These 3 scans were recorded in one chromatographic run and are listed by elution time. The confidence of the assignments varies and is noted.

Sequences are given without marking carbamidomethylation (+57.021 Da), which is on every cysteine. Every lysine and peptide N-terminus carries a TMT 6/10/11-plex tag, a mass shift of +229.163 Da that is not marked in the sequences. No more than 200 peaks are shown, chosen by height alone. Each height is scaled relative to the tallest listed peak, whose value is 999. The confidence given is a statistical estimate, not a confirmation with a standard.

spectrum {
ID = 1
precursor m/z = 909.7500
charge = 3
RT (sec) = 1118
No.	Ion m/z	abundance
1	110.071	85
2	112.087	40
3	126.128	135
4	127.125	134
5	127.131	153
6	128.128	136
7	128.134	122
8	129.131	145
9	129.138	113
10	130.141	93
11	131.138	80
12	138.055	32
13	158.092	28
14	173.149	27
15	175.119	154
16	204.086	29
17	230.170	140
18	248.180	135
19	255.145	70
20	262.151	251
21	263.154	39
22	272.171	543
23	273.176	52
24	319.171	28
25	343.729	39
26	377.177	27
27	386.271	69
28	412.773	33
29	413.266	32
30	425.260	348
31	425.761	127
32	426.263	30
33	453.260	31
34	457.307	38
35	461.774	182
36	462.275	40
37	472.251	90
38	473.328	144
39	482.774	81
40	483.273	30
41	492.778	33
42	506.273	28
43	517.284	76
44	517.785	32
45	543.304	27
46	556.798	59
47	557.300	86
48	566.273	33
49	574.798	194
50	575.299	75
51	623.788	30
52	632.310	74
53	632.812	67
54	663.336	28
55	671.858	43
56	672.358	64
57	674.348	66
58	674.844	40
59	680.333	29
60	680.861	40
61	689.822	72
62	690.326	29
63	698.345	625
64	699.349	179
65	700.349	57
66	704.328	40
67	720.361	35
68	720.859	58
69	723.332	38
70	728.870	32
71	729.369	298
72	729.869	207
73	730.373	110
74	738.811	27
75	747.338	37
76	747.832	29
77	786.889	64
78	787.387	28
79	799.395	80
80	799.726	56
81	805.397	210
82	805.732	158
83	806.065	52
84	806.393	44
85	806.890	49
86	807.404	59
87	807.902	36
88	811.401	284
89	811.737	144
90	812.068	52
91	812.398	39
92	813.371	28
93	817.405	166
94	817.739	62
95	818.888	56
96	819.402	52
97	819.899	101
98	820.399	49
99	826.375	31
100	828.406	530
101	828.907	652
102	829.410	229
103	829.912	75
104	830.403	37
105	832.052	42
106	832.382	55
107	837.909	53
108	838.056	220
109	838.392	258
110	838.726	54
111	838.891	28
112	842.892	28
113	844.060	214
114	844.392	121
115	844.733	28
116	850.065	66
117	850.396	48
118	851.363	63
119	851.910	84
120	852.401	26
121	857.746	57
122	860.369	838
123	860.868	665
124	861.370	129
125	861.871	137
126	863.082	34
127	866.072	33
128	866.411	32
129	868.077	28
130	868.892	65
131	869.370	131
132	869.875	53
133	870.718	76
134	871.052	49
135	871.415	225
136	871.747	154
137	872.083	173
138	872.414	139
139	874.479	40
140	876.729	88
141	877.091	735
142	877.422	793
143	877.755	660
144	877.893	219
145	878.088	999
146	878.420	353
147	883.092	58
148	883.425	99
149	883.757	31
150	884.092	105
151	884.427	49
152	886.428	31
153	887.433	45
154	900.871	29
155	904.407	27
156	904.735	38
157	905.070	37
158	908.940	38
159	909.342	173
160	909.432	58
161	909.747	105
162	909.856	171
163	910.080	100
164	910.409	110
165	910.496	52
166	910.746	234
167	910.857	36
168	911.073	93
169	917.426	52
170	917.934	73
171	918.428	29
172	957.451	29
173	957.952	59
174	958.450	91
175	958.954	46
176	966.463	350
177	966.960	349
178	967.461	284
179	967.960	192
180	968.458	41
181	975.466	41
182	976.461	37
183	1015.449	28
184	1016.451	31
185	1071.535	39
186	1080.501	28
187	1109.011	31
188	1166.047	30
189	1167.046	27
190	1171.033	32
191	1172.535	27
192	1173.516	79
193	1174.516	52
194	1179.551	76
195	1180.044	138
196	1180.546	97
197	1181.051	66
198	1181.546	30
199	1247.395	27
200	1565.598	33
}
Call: RAPPRDYQENYQS[Phospho]DPEAEPR [high]
Mass error: -0.3 ppm | From protein: Y-box-binding protein 1 (ybx1, B5DE31) | Location: 132-151 | Stretches of unproven order: P3-D6, Q8-E9, Y11-S13, P15-E16, A17-E18
Peak annotations: 878.088 p-H3PO4^3+ 3rd isotope; 877.422 p-H3PO4^3+ isotope; 877.091 p-H3PO4^3+; 877.755 p-H3PO4^3+ 2nd isotope; 698.345 y6; 272.171 y2; 966.463 b14-H3PO4^2+; 966.960 b14-H3PO4^2+ isotope; 967.461 b14-H3PO4^2+ 2nd isotope; 910.746 p^3+ 3rd isotope; 967.960 b14-H3PO4^2+ 3rd isotope; 461.774 b6^2+; 699.349 y6 isotope; 175.119 y1; 127.131 tag reporter; 129.131 tag reporter; 230.170 cleaved tag; 1180.044 b18-H3PO4^2+ isotope; 128.128 tag reporter; 126.128 tag reporter; 127.125 tag reporter; 128.134 tag reporter; 129.138 tag reporter; 910.409 p^3+ 2nd isotope; 909.747 p^3+; 910.080 p^3+ isotope; 1180.546 b18-H3PO4^2+ 2nd isotope; 130.141 tag reporter; 472.251 y4; 131.138 tag reporter; 1173.516 y10-H3PO4; 1179.551 b18-H3PO4^2+; 255.145 y2-NH3; 386.271 b1; 1181.051 b18-H3PO4^2+ 3rd isotope; 672.358 b9^2+ isotope; 720.859 b10-NH3^2+ isotope; 700.349 y6 2nd isotope; 273.176 y2 isotope; 1174.516 y10-H3PO4 isotope; 671.858 b9^2+; 112.087 R-NH3 immonium; 462.275 b6^2+ isotope; 457.307 b2; 720.361 b10-NH3^2+; 728.870 b10^2+; 453.260 b6-NH3^2+; 680.333 y6-H2O; 663.336 b9-NH3^2+; 158.092 y1-NH3; 1015.449 b14^2+; 813.371 y7; 543.304 b7^2+

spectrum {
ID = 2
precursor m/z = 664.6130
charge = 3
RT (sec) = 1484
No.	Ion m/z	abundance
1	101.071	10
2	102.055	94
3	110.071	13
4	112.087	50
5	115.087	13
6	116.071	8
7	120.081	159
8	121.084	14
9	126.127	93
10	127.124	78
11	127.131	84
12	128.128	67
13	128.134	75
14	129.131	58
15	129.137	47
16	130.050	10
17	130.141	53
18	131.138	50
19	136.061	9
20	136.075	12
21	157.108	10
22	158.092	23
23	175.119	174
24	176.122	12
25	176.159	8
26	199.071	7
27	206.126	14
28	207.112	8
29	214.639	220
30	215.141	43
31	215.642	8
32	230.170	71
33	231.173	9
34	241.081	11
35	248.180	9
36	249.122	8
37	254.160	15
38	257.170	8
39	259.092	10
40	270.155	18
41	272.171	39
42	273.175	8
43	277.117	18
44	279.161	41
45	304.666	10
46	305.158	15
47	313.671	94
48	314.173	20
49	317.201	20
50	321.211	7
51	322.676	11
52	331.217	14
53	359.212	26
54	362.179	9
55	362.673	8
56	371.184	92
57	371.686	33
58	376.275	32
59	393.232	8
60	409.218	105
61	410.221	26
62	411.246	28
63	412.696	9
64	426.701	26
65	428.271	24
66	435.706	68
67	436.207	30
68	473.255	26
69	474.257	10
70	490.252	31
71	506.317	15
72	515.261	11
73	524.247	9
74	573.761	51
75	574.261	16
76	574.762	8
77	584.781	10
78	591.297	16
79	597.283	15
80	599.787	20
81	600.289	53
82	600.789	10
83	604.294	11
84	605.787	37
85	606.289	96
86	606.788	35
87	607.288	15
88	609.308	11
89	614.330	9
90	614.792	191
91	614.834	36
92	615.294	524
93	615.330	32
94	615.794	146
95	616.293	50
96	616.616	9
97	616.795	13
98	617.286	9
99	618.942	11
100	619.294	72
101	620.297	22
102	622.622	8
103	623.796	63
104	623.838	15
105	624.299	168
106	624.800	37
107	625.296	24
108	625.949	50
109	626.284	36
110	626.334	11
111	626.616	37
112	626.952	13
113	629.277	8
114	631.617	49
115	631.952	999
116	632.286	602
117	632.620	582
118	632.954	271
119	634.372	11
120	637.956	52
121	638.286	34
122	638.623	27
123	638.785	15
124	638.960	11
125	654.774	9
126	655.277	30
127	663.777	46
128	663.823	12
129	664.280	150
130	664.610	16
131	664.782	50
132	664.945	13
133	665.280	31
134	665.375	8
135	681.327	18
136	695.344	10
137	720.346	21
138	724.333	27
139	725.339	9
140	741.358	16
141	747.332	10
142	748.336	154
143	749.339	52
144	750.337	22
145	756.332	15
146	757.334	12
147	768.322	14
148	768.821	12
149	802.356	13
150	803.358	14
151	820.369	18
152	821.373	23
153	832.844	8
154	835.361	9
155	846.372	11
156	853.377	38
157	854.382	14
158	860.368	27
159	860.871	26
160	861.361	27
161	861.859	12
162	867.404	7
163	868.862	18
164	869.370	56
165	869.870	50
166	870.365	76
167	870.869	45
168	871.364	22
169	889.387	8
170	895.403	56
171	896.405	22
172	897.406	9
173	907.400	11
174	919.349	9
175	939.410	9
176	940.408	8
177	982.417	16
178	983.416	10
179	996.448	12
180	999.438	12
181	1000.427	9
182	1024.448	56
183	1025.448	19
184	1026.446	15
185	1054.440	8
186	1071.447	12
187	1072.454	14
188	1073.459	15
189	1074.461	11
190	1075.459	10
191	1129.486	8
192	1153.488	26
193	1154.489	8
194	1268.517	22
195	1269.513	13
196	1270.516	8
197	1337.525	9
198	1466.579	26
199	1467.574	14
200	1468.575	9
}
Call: EMEEFEEDS[Phospho]EPRR [high]
Mass error: -0.5 ppm | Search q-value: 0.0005 | From protein: 45 kDa calcium-binding protein (sdf4, Q7ZUC2) | Location: 80-92 | Stretches of unproven order: none
Peak annotations: 631.952 p-H3PO4^3+; 632.286 p-H3PO4^3+ isotope; 632.620 p-H3PO4^3+ 2nd isotope; 632.954 p-H3PO4^3+ 3rd isotope; 214.639 y3^2+; 175.119 y1; 120.081 F immonium; 748.336 b4; 102.055 E immonium; 313.671 y5-H3PO4^2+; 126.127 tag reporter; 371.184 y6-H3PO4^2+; 127.131 tag reporter; 127.124 tag reporter; 128.134 tag reporter; 619.294 b3; 230.170 cleaved tag; 435.706 y7-H3PO4^2+; 128.128 tag reporter; 129.131 tag reporter; 895.403 b5; 1024.448 b6; 130.141 tag reporter; 749.339 b4 isotope; 573.761 y9-H3PO4^2+; 131.138 tag reporter; 112.087 R-NH3 immonium; 129.137 tag reporter; 215.141 y3^2+ isotope; 279.161 y4^2+; 371.686 y6-H3PO4^2+ isotope; 490.252 b2; 436.207 y7-H3PO4^2+ isotope; 411.246 y3-NH3; 860.368 b12-H3PO4^2+; 359.212 b1; 1153.488 b7; 1466.579 b10-H3PO4; 860.871 b12-H3PO4^2+ isotope; 428.271 y3; 158.092 y1-NH3; 896.405 b5 isotope; 750.337 b4 2nd isotope; 620.297 b3 isotope; 1268.517 b8; 720.346 a4; 314.173 y5-H3PO4^2+ isotope; 1025.448 b6 isotope; 270.155 y4-H2O^2+; 277.117 int. EF; 591.297 a3; 574.261 y9-H3PO4^2+ isotope; 741.358 y6-H3PO4; 664.610 p^3+; 254.160 int. PR; 1026.446 b6 2nd isotope; 206.126 y3-NH3^2+; 331.217 y2; 1467.574 b10-H3PO4 isotope; 768.322 y12-H3PO4^2+; 121.084 F immonium isotope; 664.945 p^3+ isotope; 1269.513 b8 isotope; 996.448 a6; 999.438 y8-H3PO4; 768.821 y12-H3PO4^2+ isotope; 176.122 y1 isotope; 241.081 int. EE-H2O; 626.334 y5-H3PO4; 157.108 y1-H2O; 259.092 int. EE; 1468.575 b10-H3PO4 2nd isotope; 897.406 b5 2nd isotope; 1337.525 b9-H3PO4; 231.173 cleaved tag isotope; 1154.489 b7 isotope; 249.122 int. EF-CO; 215.642 y3^2+ 2nd isotope; 1270.516 b8 2nd isotope; 574.762 y9-H3PO4^2+ 2nd isotope; 867.404 a5

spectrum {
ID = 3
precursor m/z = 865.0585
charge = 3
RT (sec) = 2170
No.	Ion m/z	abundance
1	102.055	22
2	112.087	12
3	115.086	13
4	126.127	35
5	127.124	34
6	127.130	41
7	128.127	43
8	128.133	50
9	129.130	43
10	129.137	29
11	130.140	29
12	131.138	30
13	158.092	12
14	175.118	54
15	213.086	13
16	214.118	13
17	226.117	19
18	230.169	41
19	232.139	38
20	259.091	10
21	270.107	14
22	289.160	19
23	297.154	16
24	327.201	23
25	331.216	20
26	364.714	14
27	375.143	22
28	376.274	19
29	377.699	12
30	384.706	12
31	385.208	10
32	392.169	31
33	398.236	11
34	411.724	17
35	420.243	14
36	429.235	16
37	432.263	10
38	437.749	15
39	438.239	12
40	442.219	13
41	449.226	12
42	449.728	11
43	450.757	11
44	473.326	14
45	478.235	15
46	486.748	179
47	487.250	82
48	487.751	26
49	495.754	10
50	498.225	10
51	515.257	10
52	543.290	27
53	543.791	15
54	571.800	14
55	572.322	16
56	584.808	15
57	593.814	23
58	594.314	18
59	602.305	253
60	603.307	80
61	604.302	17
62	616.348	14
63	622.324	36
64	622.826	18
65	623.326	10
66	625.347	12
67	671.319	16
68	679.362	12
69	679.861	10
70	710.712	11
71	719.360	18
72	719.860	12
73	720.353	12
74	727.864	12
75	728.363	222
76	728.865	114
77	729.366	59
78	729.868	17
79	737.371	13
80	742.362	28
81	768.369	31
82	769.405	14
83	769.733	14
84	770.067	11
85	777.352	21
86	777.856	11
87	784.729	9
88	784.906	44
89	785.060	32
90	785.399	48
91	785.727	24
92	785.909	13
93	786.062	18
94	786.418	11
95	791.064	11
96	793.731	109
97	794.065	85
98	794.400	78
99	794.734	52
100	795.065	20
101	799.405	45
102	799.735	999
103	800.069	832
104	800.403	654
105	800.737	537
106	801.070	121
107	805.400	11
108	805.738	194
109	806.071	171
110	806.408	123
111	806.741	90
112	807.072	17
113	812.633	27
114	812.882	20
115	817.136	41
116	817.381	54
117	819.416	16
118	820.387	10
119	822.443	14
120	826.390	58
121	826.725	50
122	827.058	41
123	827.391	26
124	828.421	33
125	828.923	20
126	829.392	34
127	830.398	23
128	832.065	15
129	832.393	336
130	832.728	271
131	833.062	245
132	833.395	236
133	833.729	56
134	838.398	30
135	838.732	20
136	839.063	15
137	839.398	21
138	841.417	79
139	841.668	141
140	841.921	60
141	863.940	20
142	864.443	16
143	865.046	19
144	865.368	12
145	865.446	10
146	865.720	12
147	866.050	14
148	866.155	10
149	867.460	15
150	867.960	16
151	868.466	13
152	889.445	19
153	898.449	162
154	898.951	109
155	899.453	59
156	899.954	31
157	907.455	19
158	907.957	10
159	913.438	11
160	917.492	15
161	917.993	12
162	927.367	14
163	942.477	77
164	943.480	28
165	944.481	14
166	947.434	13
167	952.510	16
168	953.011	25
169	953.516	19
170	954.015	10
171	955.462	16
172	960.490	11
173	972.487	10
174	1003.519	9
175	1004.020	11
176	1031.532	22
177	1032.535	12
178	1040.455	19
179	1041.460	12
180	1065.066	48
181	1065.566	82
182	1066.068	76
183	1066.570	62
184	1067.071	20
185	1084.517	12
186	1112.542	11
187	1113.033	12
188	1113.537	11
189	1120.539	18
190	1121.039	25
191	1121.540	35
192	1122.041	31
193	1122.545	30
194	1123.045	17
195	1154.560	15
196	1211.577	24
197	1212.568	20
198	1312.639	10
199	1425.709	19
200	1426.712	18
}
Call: TTAS[Phospho]REDLTGPDISAS[Phospho]PLCGR [low]; else TT[Phospho]ASREDLTGPDISAS[Phospho]PLCGR [low]; else T[Phospho]TASREDLTGPDISAS[Phospho]PLCGR [very low]
From protein: Ras-specific guanine nucleotide-releasing factor RalGPS2 (ralgps2, A0A8M1PH81) | Location: 302-322
Peak annotations (top candidate): 832.393 p-H3PO4^3+; 832.728 p-H3PO4^3+ isotope; 602.305 y5; 833.062 p-H3PO4^3+ 2nd isotope; 833.395 p-H3PO4^3+ 3rd isotope; 728.363 b12-H3PO4^2+; 486.748 b7-H3PO4^2+; 728.865 b12-H3PO4^2+ isotope; 487.250 b7-H3PO4^2+ isotope; 603.307 y5 isotope; 942.477 y9-H3PO4; 729.366 b12-H3PO4^2+ 2nd isotope; 175.118 y1; 128.133 tag reporter; 784.906 b13-H3PO4^2+; 128.127 tag reporter; 129.130 tag reporter; 230.169 cleaved tag; 127.130 tag reporter; 232.139 y2; 622.324 b10-H3PO4^2+; 126.127 tag reporter; 829.392 y8-H3PO4; 127.124 tag reporter; 828.421 b14-H3PO4^2+; 392.169 y3; 131.138 tag reporter; 129.137 tag reporter; 130.140 tag reporter; 742.362 y7-H3PO4; 943.480 y9-H3PO4 isotope; 543.290 b8-H3PO4^2+; 487.751 b7-H3PO4^2+ 2nd isotope; 1211.577 y12-H3PO4; 593.814 b9-H3PO4^2+; 830.398 y8-H3PO4 isotope; 102.055 E immonium; 375.143 y3-NH3; 777.352 b12^2+; 331.216 b1; 828.923 b14-H3PO4^2+ isotope; 1425.709 y14-H3PO4; 1040.455 y9; 622.826 b10-H3PO4^2+ isotope; 594.314 b9-H3PO4^2+ isotope; 1426.712 y14-H3PO4 isotope; 729.868 b12-H3PO4^2+ 3rd isotope; 671.319 b10^2+; 429.235 b6-H3PO4^2+; 572.322 b4-H3PO4; 543.791 b8-H3PO4^2+ isotope; 1154.560 y11-H3PO4; 944.481 y9-H3PO4 2nd isotope; 927.367 y8; 270.107 int. GPD; 364.714 b5-H3PO4^2+; 947.434 b16-H3PO4^2+; 158.092 y1-NH3; 112.087 R-NH3 immonium; 1041.460 y9 isotope; 777.856 b12^2+ isotope; 913.438 y17-H3PO4^2+; 623.326 b10-H3PO4^2+ 2nd isotope; 432.263 b2; 972.487 b7-H3PO4

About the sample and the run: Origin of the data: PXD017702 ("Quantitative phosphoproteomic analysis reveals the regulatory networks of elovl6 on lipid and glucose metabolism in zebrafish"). This sample is of Danio rerio origin. The proteins were cleaved with trypsin. For these measurements the instrument was Q Exactive Plus and fragmentation was done by HCD.